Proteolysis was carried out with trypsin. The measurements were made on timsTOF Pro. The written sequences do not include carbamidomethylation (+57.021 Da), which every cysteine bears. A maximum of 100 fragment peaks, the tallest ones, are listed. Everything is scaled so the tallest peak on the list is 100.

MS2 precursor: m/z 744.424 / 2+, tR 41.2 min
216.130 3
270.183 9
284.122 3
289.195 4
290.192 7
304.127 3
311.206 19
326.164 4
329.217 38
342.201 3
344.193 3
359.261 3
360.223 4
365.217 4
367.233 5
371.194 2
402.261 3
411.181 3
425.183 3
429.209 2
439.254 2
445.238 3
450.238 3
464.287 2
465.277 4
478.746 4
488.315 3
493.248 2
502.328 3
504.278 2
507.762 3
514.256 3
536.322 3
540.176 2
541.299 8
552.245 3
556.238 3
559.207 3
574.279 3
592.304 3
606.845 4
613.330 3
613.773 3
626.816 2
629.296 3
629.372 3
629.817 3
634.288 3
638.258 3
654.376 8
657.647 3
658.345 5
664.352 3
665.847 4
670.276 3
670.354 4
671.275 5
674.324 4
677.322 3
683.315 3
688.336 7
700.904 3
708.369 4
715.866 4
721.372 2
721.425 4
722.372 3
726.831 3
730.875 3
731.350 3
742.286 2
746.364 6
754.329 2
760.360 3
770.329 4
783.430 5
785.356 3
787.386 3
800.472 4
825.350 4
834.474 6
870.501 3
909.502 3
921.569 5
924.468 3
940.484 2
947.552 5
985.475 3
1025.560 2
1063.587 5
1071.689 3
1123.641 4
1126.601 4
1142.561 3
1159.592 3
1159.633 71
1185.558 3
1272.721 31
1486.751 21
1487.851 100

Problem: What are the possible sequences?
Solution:
  SKLPDLEGLAVFAK: 99%

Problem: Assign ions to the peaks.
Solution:
y3: 365.22
y4: 464.29
y8: 834.47
y9: 947.55
y11: 1159.63
y12: 1272.72
y13++: 700.90
b3: 329.22
b5: 541.30
b6: 654.38
b7: 783.43
b11: 1123.64
y9-H2O++: 465.28
b3-H2O: 311.21
b10-NH3++: 504.28
precursor: 1487.85
int EGLA: 371.19
int LPDL: 439.25